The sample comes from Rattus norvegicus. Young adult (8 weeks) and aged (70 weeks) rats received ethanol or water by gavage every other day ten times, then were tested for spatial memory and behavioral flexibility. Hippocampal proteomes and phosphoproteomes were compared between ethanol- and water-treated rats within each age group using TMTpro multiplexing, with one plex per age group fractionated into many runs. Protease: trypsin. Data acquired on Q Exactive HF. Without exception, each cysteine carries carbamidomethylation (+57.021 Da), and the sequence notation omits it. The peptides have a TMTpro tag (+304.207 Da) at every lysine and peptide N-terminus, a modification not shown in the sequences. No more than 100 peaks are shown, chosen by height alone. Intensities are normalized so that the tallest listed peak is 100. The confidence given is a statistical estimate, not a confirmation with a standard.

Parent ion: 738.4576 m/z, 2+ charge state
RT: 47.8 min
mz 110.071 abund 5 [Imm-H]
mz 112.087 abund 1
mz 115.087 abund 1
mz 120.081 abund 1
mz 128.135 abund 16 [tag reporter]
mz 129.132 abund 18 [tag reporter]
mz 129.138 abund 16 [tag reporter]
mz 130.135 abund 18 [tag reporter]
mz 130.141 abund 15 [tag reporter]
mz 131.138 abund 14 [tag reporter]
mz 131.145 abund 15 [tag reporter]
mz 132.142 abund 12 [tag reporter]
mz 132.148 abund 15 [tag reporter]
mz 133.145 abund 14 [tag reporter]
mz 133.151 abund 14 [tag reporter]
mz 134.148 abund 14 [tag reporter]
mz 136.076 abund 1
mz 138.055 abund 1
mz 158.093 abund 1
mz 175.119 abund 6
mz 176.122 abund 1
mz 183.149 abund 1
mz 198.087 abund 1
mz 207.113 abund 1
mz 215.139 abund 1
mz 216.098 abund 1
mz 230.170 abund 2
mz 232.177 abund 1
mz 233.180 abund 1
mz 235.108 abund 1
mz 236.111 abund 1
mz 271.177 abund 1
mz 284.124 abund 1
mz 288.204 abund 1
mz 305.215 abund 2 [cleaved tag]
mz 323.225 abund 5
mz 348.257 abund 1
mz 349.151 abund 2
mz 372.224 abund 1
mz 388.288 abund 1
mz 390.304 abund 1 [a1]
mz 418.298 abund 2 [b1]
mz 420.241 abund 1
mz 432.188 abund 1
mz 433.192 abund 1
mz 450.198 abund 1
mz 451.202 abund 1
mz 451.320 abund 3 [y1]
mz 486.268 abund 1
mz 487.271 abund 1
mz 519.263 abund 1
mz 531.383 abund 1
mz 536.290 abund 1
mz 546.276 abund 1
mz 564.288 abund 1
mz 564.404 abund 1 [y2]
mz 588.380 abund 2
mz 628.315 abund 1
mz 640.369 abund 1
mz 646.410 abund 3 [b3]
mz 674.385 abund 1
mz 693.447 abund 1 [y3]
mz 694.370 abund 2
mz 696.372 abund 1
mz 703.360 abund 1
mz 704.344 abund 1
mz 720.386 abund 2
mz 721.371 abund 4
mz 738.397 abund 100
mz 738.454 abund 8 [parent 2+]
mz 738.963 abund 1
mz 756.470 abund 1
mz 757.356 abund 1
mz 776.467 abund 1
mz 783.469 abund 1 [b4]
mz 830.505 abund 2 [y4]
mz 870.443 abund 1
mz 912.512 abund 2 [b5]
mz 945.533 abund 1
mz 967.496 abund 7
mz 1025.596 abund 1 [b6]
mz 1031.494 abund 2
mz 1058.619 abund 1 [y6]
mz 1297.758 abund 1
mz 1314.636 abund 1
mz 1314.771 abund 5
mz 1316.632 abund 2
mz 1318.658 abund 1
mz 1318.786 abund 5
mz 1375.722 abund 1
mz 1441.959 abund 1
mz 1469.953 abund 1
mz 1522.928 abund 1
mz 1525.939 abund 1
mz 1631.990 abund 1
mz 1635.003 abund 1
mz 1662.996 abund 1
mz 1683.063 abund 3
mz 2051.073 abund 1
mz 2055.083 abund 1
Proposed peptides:
1. LVEHELK	tentative
2. LHDIEIK	doubtful
Precursor neutral mass: 1474.901 Da